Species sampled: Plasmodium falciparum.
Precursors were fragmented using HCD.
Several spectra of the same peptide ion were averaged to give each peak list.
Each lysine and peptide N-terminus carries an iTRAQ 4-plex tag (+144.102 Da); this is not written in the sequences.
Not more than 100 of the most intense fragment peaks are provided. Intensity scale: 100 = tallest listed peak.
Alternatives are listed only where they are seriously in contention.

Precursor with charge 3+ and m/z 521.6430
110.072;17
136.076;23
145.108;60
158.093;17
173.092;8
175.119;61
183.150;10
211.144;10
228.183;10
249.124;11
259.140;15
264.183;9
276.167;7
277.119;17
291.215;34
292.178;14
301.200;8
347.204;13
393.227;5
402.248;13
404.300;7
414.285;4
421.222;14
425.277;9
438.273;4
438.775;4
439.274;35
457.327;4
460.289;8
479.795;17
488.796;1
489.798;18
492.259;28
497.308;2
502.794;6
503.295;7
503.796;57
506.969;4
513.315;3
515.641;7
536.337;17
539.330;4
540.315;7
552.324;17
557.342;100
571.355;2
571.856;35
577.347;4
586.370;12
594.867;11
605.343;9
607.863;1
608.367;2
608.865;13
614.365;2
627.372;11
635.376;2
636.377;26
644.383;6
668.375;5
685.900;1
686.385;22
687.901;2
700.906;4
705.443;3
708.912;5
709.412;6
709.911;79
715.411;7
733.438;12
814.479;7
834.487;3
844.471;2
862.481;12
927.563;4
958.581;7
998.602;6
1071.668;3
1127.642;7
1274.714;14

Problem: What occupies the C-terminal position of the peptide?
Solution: The residue is arginine (R).

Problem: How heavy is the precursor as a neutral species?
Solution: 1561.907 Da = 3 × (m/z − 1.00728).

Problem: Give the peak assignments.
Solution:
cleaved tag: 145.108
y1-NH3: 158.093
int. AT: 173.092
y1: 175.119
int. PL-CO: 183.150
int. PL: 211.144
y2-NH3: 259.140
a1: 264.183
y2: 276.167
b1: 292.178
y3: 347.204
a2: 393.227
int. KE: 402.248
b2: 421.222
b5^2+: 439.274
int. ALK: 457.327
y4: 460.289
y7^2+: 479.795
b3: 492.259
b6^2+: 503.796
prec-H2O^3+: 515.641
y8^2+: 536.337
y5-H2O: 539.330
y5-NH3: 540.315
b7^2+: 552.324
y5: 557.342
y9^2+: 571.856
a4: 577.347
int. EALK: 586.370
b4: 605.343
b8^2+: 608.865
y10-H2O^2+: 627.372
b9-H2O^2+: 635.376
y10^2+: 636.377
b9^2+: 644.383
y6-H2O: 668.375
b10-H2O^2+: 685.900
y6: 686.385
y7: 958.581
y8: 1071.668

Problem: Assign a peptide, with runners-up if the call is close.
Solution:
- FEALKEPLATR	0.99